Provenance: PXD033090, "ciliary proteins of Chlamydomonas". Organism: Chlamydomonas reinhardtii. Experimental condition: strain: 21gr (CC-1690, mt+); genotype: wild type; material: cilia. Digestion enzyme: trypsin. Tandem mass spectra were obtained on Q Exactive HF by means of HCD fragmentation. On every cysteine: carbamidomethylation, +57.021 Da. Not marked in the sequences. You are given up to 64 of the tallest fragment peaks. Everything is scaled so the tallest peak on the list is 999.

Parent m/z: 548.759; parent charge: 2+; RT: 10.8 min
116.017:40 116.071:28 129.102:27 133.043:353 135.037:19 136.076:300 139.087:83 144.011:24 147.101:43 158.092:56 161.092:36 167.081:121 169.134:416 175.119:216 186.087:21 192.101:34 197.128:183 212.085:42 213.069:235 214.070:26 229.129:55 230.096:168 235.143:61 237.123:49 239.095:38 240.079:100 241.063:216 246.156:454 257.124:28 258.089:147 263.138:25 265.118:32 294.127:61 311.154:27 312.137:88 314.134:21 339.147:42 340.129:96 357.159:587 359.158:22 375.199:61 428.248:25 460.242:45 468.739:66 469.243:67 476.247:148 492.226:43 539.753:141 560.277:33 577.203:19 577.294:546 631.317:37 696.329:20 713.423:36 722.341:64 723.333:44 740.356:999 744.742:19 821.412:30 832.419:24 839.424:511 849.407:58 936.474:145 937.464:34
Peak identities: y1 at 175.12; y2 at 246.16; y3 at 375.20; y4 at 476.25; y5 at 577.29; y6 at 740.36; y7 at 839.42; y8 at 936.47; y8++ at 468.74; b2 at 258.09; b3 at 357.16; y1-NH3 at 158.09; y2-NH3 at 229.13; y6-H2O at 722.34; y6-NH3 at 723.33; y7-H2O at 821.41; b2-H2O at 240.08; b3-H2O at 339.15; a1 at 133.04; a2 at 230.10; precursor-H2O++ at 539.75; PV-CO internal at 169.13; PV internal at 197.13; VY-CO internal at 235.14; YT-CO internal at 237.12; VY internal at 263.14; YT internal at 265.12; imm. Y at 136.08; y8++ isotope at 469.24
Call: CPVYTTEAR
Reliability: confident, 99%
Elemental formula: C46H73N13O16S | Calculated monoisotopic mass: 1095.5019 Da | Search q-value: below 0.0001 | Measured neutral mass: 1095.503 Da | Stretches of unproven order: none